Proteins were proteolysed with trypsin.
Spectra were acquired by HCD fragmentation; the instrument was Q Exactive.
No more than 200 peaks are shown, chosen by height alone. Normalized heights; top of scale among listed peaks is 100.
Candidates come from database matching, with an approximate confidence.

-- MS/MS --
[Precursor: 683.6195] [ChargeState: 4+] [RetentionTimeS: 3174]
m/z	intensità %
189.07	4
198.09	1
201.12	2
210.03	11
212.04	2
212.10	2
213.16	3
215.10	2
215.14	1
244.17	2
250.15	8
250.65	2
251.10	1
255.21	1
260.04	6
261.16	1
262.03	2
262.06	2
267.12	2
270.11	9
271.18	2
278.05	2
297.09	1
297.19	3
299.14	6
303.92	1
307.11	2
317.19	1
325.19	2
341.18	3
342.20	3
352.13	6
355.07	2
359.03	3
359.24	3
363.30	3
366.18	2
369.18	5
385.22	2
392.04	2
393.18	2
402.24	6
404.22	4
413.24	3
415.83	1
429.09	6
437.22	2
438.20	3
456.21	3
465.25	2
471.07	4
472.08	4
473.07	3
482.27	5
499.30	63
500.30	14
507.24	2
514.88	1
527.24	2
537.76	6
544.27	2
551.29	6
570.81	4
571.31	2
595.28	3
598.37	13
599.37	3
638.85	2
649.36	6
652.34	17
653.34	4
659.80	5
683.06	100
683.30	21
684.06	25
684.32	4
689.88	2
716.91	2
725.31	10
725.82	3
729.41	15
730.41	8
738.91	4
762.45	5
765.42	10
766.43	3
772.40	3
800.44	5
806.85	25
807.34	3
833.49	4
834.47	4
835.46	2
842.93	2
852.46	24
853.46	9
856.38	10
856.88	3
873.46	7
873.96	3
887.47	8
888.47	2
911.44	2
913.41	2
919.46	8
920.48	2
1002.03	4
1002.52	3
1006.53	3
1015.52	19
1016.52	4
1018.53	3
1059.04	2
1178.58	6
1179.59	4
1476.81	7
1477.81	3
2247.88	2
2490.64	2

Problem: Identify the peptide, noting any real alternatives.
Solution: VLEAVHIASNKNTVPGDVSAMVPGGIR (0.99)

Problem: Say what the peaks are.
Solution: internal PGG = 212.10, b2 = 213.16, y5^2+ = 250.15, y5^2+ 13C = 250.65, internal PGD = 270.11, y2-NH3 = 271.18, b6^2+ = 325.19, b3 = 342.20, internal VPGD = 369.18, y4-NH3 = 385.22, y4 = 402.24, b4 = 413.24, internal PGDVS = 456.21, y5-NH3 = 482.27, y5 = 499.30, y5 13C = 500.30, internal PGDVSA = 527.24, y11^2+ = 551.29, y6 = 598.37, y6 13C = 599.37, b12^2+ = 638.85, b6 = 649.36, y7 = 729.41, y7 13C = 730.41, b14^2+ = 738.91, b7 = 762.45, y8 = 800.44, b8 = 833.49, b17^2+ = 873.46, y9 = 887.47, y9 13C = 888.47, b20^2+ = 1002.03, b21-NH3^2+ = 1059.04, b14 = 1476.81, b14 13C = 1477.81

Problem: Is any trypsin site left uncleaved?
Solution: Total missed: 1 (after K11).

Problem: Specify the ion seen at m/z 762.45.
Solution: The peak at m/z 762.45 comes from b7, that is, the first 7 residues (VLEAVHI), charge 1+.